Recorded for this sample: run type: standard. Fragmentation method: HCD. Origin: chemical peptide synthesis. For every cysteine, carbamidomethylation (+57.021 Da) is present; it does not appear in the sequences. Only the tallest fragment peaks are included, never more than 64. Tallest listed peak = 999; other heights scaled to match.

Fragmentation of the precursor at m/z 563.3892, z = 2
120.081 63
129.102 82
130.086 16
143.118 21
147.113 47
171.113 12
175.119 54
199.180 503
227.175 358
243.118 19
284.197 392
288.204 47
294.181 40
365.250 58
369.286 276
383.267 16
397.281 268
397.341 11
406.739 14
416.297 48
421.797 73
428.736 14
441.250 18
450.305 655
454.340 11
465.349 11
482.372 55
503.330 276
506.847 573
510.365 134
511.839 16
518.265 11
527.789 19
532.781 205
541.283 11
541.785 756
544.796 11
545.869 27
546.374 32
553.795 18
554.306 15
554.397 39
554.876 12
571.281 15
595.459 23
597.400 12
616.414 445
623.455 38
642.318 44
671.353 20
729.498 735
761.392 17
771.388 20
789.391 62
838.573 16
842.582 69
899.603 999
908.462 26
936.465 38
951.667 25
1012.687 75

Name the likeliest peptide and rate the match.
ILGILLSKLR 0.99

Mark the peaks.
y(1)+: 175.119
y(2)+: 288.204
y(3)+: 416.297
y(4)+: 503.330
y(5)+: 616.414
y(6)+: 729.498
y(6)++: 365.250
y(7)+: 842.582
y(7)++: 421.797
y(8)+: 899.603
y(8)++: 450.305
y(9)+: 1012.687
y(9)++: 506.847
b(2)+: 227.175
b(3)+: 284.197
b(4)+: 397.281
b(5)+: 510.365
b(6)+: 623.455
b(8)+: 838.573
b(9)+: 951.667
a(2)+: 199.180
a(4)+: 369.286
a(5)+: 482.372
prec-NH3++: 554.876
internal-LG-CO: 143.118
internal-LG: 171.113

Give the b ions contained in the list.
b2, b3, b4, b5, b6, b8 and b9.

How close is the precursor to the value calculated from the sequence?
Taking 563.3895 as the calculated m/z, the error equals -0.6 ppm.

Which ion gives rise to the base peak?
The m/z 899.603 peak is y(8)+, meaning the last 8 residues (GILLSKLR), charge 1+.